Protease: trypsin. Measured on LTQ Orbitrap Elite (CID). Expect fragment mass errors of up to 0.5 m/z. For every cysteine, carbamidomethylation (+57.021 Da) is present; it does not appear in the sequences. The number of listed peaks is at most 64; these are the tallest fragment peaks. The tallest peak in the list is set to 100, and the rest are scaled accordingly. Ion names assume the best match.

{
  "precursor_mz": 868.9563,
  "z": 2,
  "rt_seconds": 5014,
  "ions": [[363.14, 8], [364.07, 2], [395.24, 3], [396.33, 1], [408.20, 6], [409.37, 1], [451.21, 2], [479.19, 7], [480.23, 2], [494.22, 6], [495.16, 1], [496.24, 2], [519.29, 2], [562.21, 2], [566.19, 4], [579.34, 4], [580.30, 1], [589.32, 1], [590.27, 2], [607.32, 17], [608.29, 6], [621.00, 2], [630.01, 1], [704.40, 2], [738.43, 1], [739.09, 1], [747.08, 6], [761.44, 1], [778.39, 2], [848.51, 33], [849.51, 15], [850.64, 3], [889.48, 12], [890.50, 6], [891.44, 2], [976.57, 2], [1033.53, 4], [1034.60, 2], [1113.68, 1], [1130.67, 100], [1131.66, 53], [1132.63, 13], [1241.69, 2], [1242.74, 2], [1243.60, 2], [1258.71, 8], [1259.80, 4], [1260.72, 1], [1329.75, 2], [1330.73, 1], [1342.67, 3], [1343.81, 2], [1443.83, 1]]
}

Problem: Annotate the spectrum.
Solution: [(395.24, "y3"), (494.22, "y4"), (848.51, "y8"), (1033.53, "y10"), (1130.67, "y11"), (1258.71, "y12"), (747.08, "y14²⁺"), (408.20, "b3"), (479.19, "b4"), (889.48, "b8"), (1342.67, "b13"), (621.00, "y12-H2O²⁺"), (590.27, "b5-NH3"), (451.21, "a4"), (579.34, "a5"), (607.32, "b5 or y5"), (396.33, "y3 isotope"), (409.37, "b3 isotope"), (480.23, "b4 isotope"), (495.16, "y4 isotope"), (849.51, "y8 isotope"), (890.50, "b8 isotope"), (1034.60, "y10 isotope"), (1131.66, "y11 isotope"), (1259.80, "y12 isotope"), (1343.81, "b13 isotope")]

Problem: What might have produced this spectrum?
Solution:
- MIYAQPGQPGSLVTFK | 99%

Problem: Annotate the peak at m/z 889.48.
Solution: For m/z 889.48, the assignment is b8: the first 8 residues (MIYAQPGQ), charge 1+.